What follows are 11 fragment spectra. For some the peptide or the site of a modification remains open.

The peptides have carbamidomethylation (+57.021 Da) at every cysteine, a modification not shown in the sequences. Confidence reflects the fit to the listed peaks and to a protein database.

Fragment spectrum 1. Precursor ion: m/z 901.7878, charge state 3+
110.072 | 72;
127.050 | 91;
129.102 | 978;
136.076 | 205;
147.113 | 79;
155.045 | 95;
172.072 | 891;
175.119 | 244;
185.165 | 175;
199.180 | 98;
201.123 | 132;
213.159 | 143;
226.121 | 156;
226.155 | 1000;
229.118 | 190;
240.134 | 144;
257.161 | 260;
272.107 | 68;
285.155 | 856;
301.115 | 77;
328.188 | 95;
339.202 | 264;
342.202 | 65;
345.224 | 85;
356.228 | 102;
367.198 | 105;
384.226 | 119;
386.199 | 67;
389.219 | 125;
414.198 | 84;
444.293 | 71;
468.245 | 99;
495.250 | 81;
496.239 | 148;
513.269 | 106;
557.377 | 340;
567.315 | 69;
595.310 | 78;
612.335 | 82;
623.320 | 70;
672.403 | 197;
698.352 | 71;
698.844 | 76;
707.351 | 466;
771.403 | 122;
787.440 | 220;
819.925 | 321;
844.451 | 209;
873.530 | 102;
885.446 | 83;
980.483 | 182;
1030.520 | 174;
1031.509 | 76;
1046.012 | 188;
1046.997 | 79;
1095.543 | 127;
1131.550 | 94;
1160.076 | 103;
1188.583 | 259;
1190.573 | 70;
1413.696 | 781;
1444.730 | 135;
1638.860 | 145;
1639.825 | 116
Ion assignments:
- y1, 175.119
- y3, 345.224
- y4, 444.293
- y5, 557.377
- y6, 672.403
- y7, 787.440
- y8, 844.451
- y10, 1030.520
- y11, 1131.550
- y12, 1188.583
- y14, 1413.696
- y14^2, 707.351
- y15^2, 771.403
- y16, 1638.860
- y16^2, 819.925
- y19^2, 980.483
- y20^2, 1046.012
- y21^2, 1095.543
- y22^2, 1160.076
- b2, 172.072
- b3, 285.155
- b4, 384.226
- b5, 513.269
- b6, 612.335
- y6-NH3^2, 328.188
- y14-H2O^2, 698.352
- y14-NH3^2, 698.844
- b2-NH3, 155.045
- b4-NH3, 367.198
- b5-H2O, 495.250
- b5-NH3, 496.239
- b6-NH3, 595.310
- a3, 257.161
- a4, 356.228
- int. LV-CO, 185.165
- int. VE-CO, 201.123
- int. LV, 213.159
- int. PK, 226.155
- int. VE, 229.118
- int. LVE, 342.202
- int. YPK, 389.219
- imm(Y), 136.076
Call: GNLVEVMGTYPKPQGTGEGDDIVAVR selected as M+1
Reliability: 0.99
Molecular formula: C116H188N32O40S
Matched intensity: 76%
Cleavages seen: 19 of 25
Order not shown by the fragments: G1-N2, G8-Y10, P13-Q14, G17-E18, A24-V25

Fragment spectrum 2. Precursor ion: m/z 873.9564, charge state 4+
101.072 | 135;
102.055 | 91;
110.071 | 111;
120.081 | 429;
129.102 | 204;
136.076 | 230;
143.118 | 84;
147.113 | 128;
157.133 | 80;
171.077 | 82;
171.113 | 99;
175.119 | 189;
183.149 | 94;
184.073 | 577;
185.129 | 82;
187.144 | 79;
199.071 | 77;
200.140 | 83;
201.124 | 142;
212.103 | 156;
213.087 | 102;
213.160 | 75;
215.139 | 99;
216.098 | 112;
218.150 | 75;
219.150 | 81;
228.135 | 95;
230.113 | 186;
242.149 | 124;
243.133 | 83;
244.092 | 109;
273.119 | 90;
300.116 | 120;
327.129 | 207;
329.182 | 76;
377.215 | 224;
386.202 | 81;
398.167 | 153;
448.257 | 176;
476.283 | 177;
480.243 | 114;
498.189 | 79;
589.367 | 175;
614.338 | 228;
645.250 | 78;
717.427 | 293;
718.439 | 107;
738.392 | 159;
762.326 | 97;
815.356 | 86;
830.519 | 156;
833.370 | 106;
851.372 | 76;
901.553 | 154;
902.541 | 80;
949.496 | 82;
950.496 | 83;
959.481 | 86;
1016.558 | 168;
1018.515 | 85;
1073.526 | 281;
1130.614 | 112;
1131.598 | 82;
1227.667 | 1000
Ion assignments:
- y1, 175.119
- y3, 377.215
- y4, 476.283
- y5, 589.367
- y6, 717.427
- y7, 830.519
- y8, 901.553
- y10, 1130.614
- y11, 1227.667
- y11^2, 614.338
- b8, 851.372
- b2-H2O, 199.071
- b3-H2O, 300.116
- b7-H2O, 762.326
- b8-H2O, 833.370
- a1, 102.055
- int. VA-CO, 143.118
- int. AI-CO, 157.133
- int. VA, 171.113
- int. AI, 185.129
- int. QV-CO, 200.140
- int. IS, 201.124
- int. PN, 212.103
- int. LV, 213.160
- int. SQ, 216.098
- int. QV, 228.135
- int. QT, 230.113
- int. IQ, 242.149
- int. SNA, 273.119
- int. PND, 327.129
- int. LSQ, 329.182
- int. AISN, 386.202
- int. PNDA, 398.167
- imm(Q), 101.072
- imm(F), 120.081
Call: ESTESFVAISTAISNALSQTQVPNDAIQLVTTR selected as M+1
Reliability: 0.80
Other candidates: ESTESFVAISTAISN(+0.98)ALSQTQVPNDAIQLVTTR, 0.05
The 1 Da shift has two readings: isotope or deamidation.

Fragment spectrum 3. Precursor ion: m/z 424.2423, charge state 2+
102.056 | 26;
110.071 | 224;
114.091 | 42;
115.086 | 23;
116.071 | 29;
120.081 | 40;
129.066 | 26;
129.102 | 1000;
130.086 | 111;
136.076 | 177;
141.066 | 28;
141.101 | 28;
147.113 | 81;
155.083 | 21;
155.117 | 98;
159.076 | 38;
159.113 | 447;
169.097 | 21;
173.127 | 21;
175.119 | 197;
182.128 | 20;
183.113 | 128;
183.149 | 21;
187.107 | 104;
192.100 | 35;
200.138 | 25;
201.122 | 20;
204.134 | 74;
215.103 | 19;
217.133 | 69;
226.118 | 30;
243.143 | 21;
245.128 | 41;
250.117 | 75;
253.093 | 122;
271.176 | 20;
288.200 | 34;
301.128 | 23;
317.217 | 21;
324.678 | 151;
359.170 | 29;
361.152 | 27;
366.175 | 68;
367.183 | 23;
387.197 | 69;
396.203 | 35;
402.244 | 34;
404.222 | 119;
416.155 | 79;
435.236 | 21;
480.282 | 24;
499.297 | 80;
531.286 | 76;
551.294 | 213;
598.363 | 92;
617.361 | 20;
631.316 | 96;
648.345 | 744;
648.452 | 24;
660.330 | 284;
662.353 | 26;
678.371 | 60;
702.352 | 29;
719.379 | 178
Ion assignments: none
Call: unknown

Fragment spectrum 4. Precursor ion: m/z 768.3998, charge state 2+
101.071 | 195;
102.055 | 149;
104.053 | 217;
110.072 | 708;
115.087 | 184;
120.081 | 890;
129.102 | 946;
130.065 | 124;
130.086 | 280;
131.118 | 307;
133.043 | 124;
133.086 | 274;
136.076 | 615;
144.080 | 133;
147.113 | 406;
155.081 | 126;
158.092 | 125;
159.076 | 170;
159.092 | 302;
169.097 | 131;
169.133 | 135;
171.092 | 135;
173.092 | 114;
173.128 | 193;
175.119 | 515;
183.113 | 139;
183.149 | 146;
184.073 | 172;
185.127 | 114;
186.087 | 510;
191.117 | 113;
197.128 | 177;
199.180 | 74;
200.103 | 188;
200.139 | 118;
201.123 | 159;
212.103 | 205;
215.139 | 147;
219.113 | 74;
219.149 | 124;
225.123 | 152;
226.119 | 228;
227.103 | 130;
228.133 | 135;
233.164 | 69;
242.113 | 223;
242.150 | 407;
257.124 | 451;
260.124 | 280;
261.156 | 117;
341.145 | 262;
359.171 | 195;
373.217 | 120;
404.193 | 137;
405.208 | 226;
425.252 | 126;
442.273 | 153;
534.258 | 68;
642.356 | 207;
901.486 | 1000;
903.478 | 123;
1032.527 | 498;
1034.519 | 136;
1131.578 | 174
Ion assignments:
- y1, 175.119
- y4, 442.273
- y8, 901.486
- y9, 1032.527
- b2, 186.087
- b3, 257.124
- b4, 404.193
- y4-NH3, 425.252
- a2, 158.092
- imm(Q), 101.071
- imm(M), 104.053
- imm(F), 120.081
- imm(Y), 136.076
Call: ANAFVMPYAQPVAR selected as M+1
Reliability: 0.99
Molecular formula: C70H107N19O18S
Matched intensity: 35%
Cleavages seen: 7 of 13
Order not shown by the fragments: A1-N2, P7-Q10, P11-A13

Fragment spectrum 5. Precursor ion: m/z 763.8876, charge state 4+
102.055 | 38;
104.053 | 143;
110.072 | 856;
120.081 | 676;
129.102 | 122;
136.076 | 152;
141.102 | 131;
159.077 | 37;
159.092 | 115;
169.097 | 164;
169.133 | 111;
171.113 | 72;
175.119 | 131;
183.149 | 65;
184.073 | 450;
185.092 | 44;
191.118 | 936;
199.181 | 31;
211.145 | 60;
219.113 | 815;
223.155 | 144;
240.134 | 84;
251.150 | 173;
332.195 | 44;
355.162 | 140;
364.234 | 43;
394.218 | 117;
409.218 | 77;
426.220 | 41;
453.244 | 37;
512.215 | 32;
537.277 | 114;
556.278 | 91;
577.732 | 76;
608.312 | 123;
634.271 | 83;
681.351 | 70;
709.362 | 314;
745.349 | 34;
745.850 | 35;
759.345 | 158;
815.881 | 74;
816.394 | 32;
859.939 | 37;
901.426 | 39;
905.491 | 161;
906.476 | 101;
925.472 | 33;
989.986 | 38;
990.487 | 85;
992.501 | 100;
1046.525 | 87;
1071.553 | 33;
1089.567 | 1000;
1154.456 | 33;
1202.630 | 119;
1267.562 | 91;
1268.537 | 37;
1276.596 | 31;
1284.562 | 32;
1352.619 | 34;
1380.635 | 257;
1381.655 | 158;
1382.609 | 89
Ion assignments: none
Call: no reliable match

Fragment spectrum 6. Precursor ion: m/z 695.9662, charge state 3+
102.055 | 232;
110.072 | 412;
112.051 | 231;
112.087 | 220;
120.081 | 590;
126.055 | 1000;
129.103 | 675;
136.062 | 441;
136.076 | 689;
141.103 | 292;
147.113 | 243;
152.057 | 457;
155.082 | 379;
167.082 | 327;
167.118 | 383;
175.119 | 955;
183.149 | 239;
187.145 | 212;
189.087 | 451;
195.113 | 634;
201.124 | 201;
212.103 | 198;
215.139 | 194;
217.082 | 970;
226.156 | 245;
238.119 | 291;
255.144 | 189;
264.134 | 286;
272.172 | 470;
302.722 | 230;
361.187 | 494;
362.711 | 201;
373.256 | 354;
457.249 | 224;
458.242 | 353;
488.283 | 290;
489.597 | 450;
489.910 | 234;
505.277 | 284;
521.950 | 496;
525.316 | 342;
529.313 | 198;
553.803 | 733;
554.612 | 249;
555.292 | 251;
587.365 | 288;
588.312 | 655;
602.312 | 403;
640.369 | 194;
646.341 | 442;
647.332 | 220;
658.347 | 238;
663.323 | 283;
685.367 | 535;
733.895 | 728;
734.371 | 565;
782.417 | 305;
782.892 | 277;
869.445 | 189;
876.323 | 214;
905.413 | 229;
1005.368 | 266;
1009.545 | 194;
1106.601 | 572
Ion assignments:
- y1, 175.119
- y2, 272.172
- y4, 529.313
- y5, 658.347
- b8, 876.323
- b9, 1005.368
- y2-NH3, 255.144
- y7-H3PO4, 869.445
- imm(E), 102.055
- imm(R-NH3), 112.087
Call: SDADRDTDEIT(+79.97)QEEKPR selected as M+1
Reliability: 0.85
Molecular formula: C79H130N25O39P
Matched intensity: 13%
Cleavages seen: 6 of 16
Order not shown by the fragments: S1-D8, I10-Q12, E14-K15

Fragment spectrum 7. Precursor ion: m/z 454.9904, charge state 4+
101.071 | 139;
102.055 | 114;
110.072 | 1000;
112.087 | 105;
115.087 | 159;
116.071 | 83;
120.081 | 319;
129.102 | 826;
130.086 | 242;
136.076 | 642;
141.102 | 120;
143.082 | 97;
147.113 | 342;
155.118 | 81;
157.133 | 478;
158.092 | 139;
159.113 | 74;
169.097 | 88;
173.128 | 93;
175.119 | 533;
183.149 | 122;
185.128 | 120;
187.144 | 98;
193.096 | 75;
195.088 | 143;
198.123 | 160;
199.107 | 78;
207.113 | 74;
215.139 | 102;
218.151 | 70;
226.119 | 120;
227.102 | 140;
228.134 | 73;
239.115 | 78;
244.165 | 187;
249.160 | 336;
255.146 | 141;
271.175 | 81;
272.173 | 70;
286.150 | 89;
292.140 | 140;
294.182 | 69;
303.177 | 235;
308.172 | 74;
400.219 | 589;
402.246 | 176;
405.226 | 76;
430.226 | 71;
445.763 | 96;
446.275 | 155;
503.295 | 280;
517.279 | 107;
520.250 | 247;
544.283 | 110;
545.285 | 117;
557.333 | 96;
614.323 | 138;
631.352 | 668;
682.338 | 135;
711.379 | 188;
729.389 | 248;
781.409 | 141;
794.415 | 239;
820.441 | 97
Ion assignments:
- y1, 175.119
- y2, 303.177
- y3, 402.246
- y4, 503.295
- y6, 729.389
- b4, 400.219
- b9^2, 430.226
- b11^2, 544.283
- y1-NH3, 158.092
- y2-NH3, 286.150
- y5-H2O, 614.323
- y6-H2O, 711.379
- int. APG, 226.119
- int. PGH, 292.140
- int. GHL, 308.172
- int. PGHL, 405.226
- int. PGHLD, 520.250
- imm(Q), 101.071
- imm(E), 102.055
- imm(H), 110.072
- imm(R-NH3), 112.087
Call: KAEAPAPGHLDPETVQR selected as M+1
Reliability: 0.90
Molecular formula: C78H126N24O26
Matched intensity: 38%
Cleavages seen: 7 of 16
Order not shown by the fragments: K1-A4, P5-H9, L10-D11, P12-E13

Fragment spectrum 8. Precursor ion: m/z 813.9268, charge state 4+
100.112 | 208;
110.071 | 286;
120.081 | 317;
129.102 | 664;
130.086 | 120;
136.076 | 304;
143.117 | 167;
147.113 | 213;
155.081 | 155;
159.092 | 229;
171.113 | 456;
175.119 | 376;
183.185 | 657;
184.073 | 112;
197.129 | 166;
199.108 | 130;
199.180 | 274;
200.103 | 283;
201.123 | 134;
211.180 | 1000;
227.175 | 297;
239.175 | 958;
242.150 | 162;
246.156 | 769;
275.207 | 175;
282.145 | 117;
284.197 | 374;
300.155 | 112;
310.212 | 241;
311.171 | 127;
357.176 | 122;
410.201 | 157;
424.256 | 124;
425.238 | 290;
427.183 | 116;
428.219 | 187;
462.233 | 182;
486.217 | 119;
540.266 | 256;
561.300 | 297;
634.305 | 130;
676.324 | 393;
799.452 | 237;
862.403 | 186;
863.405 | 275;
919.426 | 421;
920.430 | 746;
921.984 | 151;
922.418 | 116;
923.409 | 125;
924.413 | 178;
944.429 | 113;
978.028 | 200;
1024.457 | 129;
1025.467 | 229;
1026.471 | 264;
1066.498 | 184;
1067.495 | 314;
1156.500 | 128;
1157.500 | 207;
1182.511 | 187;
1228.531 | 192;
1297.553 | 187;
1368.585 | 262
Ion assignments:
- y1, 147.113
- y2, 275.207
- y14^2, 799.452
- y17^2, 978.028
- b3, 200.103
- b5, 428.219
- y1-H2O, 129.102
- y1-NH3, 130.086
- b5-H2O, 410.201
Call: AGALDLPTTADGNVIEDGRTPEQIEADLIKK selected as M+2
Reliability: 0.55

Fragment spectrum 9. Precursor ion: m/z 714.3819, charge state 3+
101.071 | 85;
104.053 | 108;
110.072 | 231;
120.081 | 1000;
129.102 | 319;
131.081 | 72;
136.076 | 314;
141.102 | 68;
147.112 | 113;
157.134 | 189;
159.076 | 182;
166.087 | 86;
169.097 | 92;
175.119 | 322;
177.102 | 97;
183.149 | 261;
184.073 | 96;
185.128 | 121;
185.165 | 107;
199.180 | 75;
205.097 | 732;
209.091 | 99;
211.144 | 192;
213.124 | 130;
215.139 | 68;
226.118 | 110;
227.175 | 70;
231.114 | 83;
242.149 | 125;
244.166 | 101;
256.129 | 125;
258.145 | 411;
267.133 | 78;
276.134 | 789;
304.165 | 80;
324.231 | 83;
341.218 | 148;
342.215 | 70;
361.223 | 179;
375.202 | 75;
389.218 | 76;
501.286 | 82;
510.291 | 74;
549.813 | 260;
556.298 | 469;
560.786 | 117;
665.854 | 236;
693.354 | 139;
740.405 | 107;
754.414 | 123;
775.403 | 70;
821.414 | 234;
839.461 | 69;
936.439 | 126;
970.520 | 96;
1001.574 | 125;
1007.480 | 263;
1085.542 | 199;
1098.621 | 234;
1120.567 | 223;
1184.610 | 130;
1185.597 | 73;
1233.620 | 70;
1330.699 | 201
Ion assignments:
- y1, 175.119
- y4, 556.298
- y5, 693.354
- y6, 821.414
- y7, 936.439
- y8, 1007.480
- y9, 1120.567
- y9^2, 560.786
- y11, 1330.699
- y11^2, 665.854
- b2, 205.097
- b3, 276.134
- b4, 389.218
- a2, 177.102
- a4, 361.223
- int. AI-CO, 157.134
- int. PI-CO, 183.149
- int. AI, 185.128
- int. IL-CO, 199.180
- int. PI, 211.144
- int. IL, 227.175
- int. GAI, 242.149
- int. GAIV, 341.218
- int. PILAD, 510.291
- imm(Q), 101.071
- imm(H), 110.072
- imm(F), 120.081
Call: FGAIVSSFPILADQHPFHR selected as M+2
Reliability: 0.99
Molecular formula: C101H147N27O25
Matched intensity: 59%
Cleavages seen: 11 of 18
Order not shown by the fragments: F1-G2, V5-F8, P9-I10, P16-H18

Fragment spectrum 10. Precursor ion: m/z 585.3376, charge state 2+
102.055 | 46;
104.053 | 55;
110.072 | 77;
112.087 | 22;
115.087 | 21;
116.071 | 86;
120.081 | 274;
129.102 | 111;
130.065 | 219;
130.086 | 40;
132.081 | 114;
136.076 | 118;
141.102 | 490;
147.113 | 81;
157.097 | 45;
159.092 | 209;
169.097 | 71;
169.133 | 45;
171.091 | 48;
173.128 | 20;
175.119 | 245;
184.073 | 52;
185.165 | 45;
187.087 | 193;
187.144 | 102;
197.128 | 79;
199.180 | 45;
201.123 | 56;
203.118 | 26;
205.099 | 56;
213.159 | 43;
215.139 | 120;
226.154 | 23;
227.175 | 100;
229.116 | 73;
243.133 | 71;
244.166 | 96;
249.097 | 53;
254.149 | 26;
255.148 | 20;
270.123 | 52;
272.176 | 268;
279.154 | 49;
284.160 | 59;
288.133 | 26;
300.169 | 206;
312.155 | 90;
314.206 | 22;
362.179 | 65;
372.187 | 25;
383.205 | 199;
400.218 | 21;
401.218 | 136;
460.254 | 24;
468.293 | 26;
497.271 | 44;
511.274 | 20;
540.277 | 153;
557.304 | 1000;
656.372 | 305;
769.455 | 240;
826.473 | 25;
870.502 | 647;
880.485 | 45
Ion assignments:
- y1, 175.119
- y4, 460.254
- y5, 557.304
- y5^2, 279.154
- y6, 656.372
- y7, 769.455
- y8, 870.502
- b2, 300.169
- b3, 401.218
- y3-NH3, 372.187
- y5-NH3, 540.277
- b3-H2O, 383.205
- a2, 272.176
- int. PA-CO, 141.102
- int. PA, 169.097
- int. VP-CO, 169.133
- int. LV-CO, 185.165
- int. TL-CO, 187.144
- int. VP, 197.128
- int. LV, 213.159
- int. TL, 215.139
- int. WT-H2O, 270.123
- int. WT, 288.133
- int. PAE(+14.02), 312.155
- int. TLV, 314.206
- imm(R-NH3), 112.087
- imm(W), 159.092
Call: LWTLVPAE(+14.02)AR
Reliability: 0.85
Molecular formula: C55H88N14O14
Matched intensity: 66%
Cleavages seen: 6 of 9
Order not shown by the fragments: L1-W2, A7-A9

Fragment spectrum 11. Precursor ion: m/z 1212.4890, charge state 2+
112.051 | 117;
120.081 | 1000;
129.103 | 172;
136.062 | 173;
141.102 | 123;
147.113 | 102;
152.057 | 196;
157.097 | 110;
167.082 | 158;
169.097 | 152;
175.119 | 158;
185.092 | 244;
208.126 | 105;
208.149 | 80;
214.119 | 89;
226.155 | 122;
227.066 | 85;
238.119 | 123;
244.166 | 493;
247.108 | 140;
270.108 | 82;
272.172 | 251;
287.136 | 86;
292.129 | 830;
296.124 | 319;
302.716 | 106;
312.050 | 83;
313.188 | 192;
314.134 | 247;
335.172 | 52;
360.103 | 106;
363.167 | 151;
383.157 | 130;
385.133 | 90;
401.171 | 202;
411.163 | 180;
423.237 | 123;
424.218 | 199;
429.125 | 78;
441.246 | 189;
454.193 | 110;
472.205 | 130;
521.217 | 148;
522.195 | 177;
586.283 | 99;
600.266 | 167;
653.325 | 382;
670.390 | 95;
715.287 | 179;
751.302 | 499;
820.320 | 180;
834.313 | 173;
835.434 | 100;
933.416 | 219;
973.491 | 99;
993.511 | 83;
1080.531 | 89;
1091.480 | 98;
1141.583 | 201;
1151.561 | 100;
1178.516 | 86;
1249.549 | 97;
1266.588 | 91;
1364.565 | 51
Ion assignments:
- y1, 175.119
- y2, 272.172
- y6, 670.390
- b3-H2O, 270.108
- b4-H2O, 385.133
Call: EASDAATDDET(+79.97)DDQAHGELVPR selected as M+2
Reliability: 0.25
Other candidates: EAS(+79.97)DAATDDETDDQAHGELVPR selected as M+2, 0.15; EASDAAT(+79.97)DDETDDQAHGELVPR selected as M+2, 0.15
Positional isomers that this scan does not fully resolve.

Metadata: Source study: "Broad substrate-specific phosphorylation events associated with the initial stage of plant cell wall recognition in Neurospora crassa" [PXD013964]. Sampled organism(s): Neurospora crassa. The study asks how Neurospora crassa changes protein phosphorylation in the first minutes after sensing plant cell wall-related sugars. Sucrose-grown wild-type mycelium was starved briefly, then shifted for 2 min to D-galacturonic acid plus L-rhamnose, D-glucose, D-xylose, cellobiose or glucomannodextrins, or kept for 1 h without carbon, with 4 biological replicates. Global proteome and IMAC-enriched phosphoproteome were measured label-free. enzyme=trypsin. Recorded on Q Exactive.